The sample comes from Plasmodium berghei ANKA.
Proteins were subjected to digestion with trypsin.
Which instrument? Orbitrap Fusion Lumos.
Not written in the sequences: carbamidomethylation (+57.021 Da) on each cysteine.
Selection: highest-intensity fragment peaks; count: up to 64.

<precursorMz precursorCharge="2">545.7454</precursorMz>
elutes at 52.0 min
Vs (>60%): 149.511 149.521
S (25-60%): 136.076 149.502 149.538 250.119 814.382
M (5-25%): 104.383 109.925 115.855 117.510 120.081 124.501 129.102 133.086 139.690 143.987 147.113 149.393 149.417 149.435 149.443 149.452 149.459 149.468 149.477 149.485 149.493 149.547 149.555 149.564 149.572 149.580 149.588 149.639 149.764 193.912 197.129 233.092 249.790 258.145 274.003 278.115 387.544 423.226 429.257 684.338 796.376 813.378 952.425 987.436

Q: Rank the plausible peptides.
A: NYENFFEK [fairly confident]

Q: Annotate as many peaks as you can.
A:
y1: 147.11
y3: 423.23
y5: 684.34
y6: 813.38
b2: 278.12
y1-18: 129.10
y2-18: 258.15
a2: 250.12
imm F: 120.08
imm Y: 136.08

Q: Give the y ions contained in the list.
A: y1, y3, y5 and y6.

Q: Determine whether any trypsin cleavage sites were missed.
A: Zero missed sites.

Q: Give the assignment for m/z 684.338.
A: m/z 684.338 represents y5, namely the last 5 residues (NFFEK), charge 1+.

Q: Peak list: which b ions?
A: b2.